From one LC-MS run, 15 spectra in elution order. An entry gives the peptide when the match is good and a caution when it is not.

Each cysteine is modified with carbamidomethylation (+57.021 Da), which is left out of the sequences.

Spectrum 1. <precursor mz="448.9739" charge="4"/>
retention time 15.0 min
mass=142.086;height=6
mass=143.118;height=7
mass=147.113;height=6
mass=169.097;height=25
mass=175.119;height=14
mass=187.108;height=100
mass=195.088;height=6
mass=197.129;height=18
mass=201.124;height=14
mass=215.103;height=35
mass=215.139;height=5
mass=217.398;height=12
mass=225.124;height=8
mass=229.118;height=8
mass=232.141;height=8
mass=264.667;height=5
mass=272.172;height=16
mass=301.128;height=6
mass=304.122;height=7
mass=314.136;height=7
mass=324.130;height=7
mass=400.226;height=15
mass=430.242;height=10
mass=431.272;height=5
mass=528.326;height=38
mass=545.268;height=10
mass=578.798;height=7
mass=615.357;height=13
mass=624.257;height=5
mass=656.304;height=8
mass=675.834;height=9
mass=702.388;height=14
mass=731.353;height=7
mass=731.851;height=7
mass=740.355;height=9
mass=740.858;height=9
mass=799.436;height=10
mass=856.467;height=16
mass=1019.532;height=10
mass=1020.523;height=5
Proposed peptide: VDVEGHHYGPSSPQRK (confidence 99%)
Calculated mass: 1791.8652 Da
Interpreted peaks:
mz,ion
147.113,y1
187.108,a2
195.088,GH internal
201.124,VE-CO internal
215.103,b2
229.118,VE internal
264.667,y4^2
301.128,HY internal
324.130,EGH internal
400.226,y7^2
431.272,y3
528.326,y4
578.798,y10^2
615.357,y5
675.834,y12^2
702.388,y6
731.353,y13-H2O^2
731.851,y13-NH3^2
740.355,y13^2
740.858,y13^2+i
799.436,y7
856.467,y8
1019.532,y9

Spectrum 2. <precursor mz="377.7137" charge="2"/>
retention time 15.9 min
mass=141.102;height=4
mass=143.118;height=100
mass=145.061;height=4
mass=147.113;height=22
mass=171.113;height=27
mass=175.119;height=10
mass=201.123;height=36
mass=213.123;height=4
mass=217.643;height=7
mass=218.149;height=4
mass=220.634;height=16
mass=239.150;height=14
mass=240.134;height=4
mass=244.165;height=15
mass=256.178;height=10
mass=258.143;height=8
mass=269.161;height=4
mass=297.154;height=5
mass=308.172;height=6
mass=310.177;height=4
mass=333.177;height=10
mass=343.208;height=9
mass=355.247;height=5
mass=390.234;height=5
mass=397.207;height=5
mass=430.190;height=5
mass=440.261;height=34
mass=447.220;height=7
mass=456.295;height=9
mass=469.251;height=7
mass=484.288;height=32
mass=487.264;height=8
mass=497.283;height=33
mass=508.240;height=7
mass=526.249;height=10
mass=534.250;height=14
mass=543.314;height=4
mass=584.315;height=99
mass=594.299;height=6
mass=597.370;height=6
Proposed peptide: GLSGPARP (confidence 95%)
Calculated mass: 753.4133 Da
Interpreted peaks:
mz,ion
143.118,a2
145.061,SG internal
171.113,b2
201.123,LS internal
220.634,y4^2
240.134,b3-H2O
258.143,b3
297.154,b4-H2O
343.208,y3
440.261,y4
497.283,y5
584.315,y6

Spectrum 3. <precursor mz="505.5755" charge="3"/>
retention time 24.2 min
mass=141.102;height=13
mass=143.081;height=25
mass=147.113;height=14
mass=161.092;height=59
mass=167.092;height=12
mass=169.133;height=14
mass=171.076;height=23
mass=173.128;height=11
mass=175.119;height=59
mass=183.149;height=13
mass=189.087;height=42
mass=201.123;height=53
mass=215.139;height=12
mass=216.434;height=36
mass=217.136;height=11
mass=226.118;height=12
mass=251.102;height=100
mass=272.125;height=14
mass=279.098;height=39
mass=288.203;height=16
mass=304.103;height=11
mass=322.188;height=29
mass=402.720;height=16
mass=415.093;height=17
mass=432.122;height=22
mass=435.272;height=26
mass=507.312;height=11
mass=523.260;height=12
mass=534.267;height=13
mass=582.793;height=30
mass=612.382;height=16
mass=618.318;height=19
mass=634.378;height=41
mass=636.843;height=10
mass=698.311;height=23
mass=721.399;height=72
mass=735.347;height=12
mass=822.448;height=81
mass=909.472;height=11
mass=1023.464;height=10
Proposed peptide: VTYQPLDPDSHDK (confidence 75%); else DYAPPPRDYTYR isolated at M+1 (confidence 10%)
More than one peptide fits the precursor and some of the fragments.
Interpreted peaks, taking the likeliest candidate:
mz,ion
147.113,y1
173.128,a2
201.123,b2
698.311,y6
1023.464,y9

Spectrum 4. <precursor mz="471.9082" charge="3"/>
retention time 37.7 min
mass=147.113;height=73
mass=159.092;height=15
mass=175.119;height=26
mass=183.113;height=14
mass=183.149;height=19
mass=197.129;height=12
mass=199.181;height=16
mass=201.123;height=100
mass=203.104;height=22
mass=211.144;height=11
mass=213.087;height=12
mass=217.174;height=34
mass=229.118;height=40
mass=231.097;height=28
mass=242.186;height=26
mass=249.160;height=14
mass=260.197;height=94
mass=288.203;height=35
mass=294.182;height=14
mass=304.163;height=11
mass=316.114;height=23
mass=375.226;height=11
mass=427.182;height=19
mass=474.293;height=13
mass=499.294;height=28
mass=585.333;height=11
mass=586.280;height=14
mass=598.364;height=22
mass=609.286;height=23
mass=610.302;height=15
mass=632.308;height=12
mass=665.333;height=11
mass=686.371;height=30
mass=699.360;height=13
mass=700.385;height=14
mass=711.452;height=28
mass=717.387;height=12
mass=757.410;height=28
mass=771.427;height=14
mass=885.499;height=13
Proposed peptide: VEGDLEAPEVDIK (confidence 99%)
Calculated mass: 1412.7035 Da
Interpreted peaks:
mz,ion
147.113,y1
201.123,a2
229.118,b2
242.186,y2-H2O
260.197,y2
375.226,y3
427.182,EAPE internal
474.293,y4
585.333,y5-H2O
700.385,y6
771.427,y7

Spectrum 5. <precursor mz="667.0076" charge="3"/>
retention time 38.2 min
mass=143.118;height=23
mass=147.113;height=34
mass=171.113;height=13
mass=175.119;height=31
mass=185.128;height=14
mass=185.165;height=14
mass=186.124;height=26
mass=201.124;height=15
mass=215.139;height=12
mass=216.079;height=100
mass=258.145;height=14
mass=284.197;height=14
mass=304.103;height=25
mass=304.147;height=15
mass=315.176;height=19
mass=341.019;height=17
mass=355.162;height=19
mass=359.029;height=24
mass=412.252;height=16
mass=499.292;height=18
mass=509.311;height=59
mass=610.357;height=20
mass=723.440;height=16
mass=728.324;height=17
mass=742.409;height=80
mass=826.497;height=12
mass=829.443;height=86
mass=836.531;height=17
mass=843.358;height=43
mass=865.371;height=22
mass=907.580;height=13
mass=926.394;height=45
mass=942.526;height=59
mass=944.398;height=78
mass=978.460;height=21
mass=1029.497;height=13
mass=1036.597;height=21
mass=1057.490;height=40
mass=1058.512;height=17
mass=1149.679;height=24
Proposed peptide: RASPNSDDTILSPQELQK (confidence 90%)
Calculated mass: 1998.0018 Da
Interpreted peaks:
mz,ion
147.113,y1
201.124,LS internal
215.139,TI internal
258.145,y2-NH3
315.176,b3
355.162,PQE internal
499.292,y4-H2O
728.324,b7
742.409,y6
829.443,y7
843.358,b8
926.394,b9-H2O
942.526,y8
944.398,b9
1029.497,a10
1057.490,b10

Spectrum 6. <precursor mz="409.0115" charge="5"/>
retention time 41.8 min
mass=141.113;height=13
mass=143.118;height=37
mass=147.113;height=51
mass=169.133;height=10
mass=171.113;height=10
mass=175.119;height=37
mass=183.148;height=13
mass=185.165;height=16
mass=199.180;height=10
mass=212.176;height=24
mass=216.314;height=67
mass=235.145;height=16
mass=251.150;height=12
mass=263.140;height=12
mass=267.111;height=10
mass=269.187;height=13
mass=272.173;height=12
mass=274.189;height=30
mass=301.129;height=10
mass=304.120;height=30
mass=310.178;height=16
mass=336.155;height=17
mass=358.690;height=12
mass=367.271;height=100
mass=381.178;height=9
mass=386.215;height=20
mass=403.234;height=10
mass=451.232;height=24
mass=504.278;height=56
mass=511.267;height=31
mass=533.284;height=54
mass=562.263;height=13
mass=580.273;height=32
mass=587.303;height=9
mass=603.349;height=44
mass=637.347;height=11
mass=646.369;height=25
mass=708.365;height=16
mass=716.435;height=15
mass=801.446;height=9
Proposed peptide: AQHLHQLAADTFKEFER (confidence 90%)
Calculated mass: 2040.0177 Da
Interpreted peaks:
mz,ion
175.119,y1
451.232,y3
562.263,y4-H2O
580.273,y4
587.303,b5
708.365,y5

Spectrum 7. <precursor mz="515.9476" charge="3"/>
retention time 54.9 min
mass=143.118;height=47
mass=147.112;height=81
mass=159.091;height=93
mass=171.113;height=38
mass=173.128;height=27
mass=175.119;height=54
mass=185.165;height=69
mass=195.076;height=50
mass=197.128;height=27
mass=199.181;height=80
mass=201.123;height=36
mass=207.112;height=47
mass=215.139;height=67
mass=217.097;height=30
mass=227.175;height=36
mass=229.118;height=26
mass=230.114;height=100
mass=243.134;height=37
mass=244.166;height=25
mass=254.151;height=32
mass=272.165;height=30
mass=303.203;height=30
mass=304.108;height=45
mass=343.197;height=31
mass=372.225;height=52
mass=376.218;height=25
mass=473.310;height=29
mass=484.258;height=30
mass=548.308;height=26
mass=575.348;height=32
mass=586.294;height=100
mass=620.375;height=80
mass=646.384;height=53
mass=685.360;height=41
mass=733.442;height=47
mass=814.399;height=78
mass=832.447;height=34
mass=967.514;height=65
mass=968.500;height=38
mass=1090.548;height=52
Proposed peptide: TQLIEEWANSVKK (confidence 99%)
Calculated mass: 1544.8199 Da
Interpreted peaks:
mz,ion
147.112,y1
159.091,W immonium
230.114,b2
343.197,b3
575.348,y5
646.384,y6
1090.548,y9
Probable second peptide in the scan: LRNSDVEIFAVGVK (3+), giving y3 303.203, y5 473.310, b5 586.294, y6 620.375, b6 685.360, b7 814.399

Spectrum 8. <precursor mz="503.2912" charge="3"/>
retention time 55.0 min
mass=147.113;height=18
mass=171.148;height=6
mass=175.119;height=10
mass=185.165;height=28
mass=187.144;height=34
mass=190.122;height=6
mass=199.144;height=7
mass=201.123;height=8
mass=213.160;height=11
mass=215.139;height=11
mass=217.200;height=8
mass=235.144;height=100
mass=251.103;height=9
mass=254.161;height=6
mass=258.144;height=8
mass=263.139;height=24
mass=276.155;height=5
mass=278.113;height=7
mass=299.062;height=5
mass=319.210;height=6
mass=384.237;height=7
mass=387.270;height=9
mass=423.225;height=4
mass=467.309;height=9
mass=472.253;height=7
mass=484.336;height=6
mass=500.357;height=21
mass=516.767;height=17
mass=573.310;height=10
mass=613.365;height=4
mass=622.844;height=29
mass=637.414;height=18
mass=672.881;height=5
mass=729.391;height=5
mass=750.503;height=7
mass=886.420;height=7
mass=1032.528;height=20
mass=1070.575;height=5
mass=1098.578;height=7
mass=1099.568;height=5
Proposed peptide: ELRGPLIGSLPEAR (confidence 60%)
Interpreted peaks:
mz,ion
175.119,y1
215.139,a2
472.253,y4
622.844,b12-H2O^2
729.391,y7

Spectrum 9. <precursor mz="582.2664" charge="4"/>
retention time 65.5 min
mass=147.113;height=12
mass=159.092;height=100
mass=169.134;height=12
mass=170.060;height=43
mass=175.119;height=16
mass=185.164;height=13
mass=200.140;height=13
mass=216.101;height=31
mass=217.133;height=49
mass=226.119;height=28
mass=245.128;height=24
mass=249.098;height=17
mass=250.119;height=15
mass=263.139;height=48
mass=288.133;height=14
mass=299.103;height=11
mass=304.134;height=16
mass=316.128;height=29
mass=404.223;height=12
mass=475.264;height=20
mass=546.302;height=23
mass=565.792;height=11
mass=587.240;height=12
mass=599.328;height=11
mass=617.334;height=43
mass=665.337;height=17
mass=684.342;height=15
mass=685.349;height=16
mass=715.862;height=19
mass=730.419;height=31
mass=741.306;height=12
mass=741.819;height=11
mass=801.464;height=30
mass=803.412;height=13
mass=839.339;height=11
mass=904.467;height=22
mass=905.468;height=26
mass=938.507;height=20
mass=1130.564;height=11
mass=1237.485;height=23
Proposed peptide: HHEGYTNWPSPVSWNWNSK (confidence 60%)
Interpreted peaks:
mz,ion
147.113,y1
159.092,W immonium
839.339,b7
Probable second peptide in the scan: QHVVYGPWNLPQTGFSHLSR (4+), giving y1 175.119, y5 599.328, b6 684.342, y7 803.412, y8 904.467

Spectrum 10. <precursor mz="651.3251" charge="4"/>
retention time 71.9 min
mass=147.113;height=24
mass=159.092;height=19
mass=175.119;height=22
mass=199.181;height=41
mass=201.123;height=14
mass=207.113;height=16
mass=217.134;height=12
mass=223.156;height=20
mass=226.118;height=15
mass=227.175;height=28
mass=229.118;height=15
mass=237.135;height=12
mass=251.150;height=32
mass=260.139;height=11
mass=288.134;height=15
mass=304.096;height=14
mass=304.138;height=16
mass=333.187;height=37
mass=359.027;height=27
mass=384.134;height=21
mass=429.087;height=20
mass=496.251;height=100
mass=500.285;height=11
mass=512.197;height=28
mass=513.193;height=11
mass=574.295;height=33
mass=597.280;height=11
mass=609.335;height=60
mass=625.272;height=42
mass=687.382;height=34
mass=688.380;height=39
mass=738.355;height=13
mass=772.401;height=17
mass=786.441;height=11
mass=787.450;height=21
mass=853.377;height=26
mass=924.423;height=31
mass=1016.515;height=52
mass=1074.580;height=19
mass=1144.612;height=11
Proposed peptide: DMHQILDAYENKKPFYLYTGR (confidence 99%)
Calculated mass: 2601.2686 Da
Interpreted peaks:
mz,ion
175.119,y1
199.181,IL-CO internal
201.123,LD-CO internal
227.175,IL internal
229.118,LD internal
304.138,b5-H2O^2
333.187,y3
384.134,b3
496.251,y4
500.285,ENKK internal
512.197,b4
597.280,a5
609.335,y5
625.272,b5
738.355,b6
772.401,y6
853.377,b7
924.423,b8
1016.515,y8
1144.612,y9

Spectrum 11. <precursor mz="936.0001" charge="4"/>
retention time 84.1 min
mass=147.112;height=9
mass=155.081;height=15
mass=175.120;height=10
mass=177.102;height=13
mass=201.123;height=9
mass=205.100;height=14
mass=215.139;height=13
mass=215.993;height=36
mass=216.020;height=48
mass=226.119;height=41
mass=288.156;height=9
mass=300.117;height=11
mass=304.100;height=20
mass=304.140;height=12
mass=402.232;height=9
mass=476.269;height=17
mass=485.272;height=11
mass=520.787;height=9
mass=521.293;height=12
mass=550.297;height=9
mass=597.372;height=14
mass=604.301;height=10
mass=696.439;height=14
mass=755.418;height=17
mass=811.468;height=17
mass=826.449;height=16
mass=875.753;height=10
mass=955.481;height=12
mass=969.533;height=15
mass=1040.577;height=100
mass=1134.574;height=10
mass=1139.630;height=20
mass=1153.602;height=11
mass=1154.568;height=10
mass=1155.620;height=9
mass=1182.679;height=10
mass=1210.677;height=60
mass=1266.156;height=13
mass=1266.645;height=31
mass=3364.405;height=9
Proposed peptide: RVEVIVDTGAVAPGAPQVQVEEVELTVEAGHTATLR (confidence 90%)
Calculated mass: 3739.9745 Da
Interpreted peaks:
mz,ion
155.081,PG internal
175.120,y1
201.123,TV internal
215.139,LT internal
226.119,PQ internal
476.269,b9-H2O^2
485.272,b9^2
520.787,b10^2
550.297,PGAPQV internal
597.372,b5
696.439,b6
755.418,y7
811.468,b7
826.449,y8
955.481,y9
969.533,b9
1040.577,b10
1139.630,b11
1153.602,y21^2
1155.620,y11
1182.679,a12
1210.677,b12
1266.156,y24^2

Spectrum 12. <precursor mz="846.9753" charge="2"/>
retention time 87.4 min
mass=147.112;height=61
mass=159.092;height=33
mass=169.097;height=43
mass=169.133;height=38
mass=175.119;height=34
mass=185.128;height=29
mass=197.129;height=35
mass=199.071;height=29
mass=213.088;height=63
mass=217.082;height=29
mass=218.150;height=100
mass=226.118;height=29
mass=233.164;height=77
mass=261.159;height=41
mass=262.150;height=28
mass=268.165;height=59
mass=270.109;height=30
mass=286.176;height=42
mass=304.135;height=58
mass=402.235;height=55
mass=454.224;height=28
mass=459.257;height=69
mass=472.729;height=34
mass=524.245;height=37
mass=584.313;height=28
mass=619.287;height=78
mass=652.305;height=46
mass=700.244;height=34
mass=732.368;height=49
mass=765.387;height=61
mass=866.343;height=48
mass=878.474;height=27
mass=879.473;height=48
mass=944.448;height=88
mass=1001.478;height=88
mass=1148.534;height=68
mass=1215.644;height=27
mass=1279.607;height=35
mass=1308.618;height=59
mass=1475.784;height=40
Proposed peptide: LGLTNFNAIRDFIAK (confidence 60%)
Interpreted peaks:
mz,ion
147.112,y1
218.150,y2
1215.644,b11
1475.784,b13
Probable second peptide in the scan: LFPAGLDQTDMHGDSEYNIMFGPDICGPGTK (4+), giving b2 261.159, y4 402.235, y5 459.257, y6 619.287, y7 732.368, y9 944.448, y10 1001.478, y11 1148.534

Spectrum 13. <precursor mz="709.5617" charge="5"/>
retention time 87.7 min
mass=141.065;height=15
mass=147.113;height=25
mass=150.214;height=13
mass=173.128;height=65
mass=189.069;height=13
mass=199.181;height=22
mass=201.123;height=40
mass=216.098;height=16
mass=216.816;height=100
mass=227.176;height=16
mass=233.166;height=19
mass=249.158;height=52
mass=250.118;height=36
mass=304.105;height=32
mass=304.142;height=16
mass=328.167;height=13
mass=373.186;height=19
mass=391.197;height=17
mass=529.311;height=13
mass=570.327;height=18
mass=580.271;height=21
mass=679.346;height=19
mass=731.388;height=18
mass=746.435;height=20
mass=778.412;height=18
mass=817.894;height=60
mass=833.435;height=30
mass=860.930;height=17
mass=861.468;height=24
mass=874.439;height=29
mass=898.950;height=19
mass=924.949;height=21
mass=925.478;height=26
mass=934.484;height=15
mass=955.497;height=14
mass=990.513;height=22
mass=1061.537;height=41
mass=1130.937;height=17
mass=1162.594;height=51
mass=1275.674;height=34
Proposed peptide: REELGFRPEFSASQLMGFSVLTAEDQETLKK (confidence 90%)
Calculated mass: 3542.7715 Da
Interpreted peaks:
mz,ion
147.113,y1
373.186,QLM internal
391.197,GFSV internal
731.388,y13^2
746.435,y6
817.894,b14^2
833.435,y15^2
861.468,y7
874.439,b15^2
898.950,y16^2
955.497,y17^2
990.513,y8
1061.537,y9
1162.594,y10
1275.674,y11

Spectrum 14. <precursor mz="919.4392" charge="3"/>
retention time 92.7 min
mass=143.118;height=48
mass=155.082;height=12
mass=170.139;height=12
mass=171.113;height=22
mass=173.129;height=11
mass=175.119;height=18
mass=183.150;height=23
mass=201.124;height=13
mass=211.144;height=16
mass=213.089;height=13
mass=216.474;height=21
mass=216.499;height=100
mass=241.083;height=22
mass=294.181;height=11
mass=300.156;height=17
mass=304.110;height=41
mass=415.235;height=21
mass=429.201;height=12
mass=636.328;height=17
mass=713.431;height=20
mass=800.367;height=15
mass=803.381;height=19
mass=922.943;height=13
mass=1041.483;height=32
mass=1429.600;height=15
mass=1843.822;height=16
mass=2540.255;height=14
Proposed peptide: GIEEEEILPGFILCDPTNLCHSGR (confidence 90%)
Calculated mass: 2755.2946 Da
Interpreted peaks:
mz,ion
143.118,a2
171.113,b2
175.119,y1
300.156,b3
415.235,LPGF internal
429.201,b4
800.367,b7
1041.483,y9

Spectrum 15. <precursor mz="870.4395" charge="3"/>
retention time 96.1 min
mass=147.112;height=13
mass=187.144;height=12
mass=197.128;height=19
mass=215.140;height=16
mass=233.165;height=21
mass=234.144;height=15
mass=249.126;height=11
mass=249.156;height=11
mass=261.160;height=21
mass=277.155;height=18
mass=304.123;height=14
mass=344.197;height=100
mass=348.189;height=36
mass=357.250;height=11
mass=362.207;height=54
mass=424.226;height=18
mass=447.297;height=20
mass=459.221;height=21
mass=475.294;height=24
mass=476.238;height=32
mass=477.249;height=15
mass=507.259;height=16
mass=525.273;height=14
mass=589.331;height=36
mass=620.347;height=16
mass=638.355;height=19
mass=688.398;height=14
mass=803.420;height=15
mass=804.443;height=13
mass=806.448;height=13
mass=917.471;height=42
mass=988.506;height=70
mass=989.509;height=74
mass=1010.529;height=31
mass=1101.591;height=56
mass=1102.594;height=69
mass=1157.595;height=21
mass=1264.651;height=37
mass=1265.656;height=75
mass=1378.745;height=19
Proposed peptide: SKPFAFGNSSATGSLFGFSFNTPLK (confidence 90%)
Calculated mass: 2608.2962 Da
Interpreted peaks:
mz,ion
147.112,y1
357.250,y3
806.448,y7
1010.529,y9
1157.595,y10

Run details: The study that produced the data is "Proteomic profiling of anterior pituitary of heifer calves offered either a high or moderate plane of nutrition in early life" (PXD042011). The sample was sourced from Bos taurus. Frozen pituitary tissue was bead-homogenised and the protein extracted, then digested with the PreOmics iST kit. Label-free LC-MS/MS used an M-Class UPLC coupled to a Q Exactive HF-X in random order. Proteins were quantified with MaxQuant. Protein digestion was performed with trypsin. Which fragmentation method? HCD.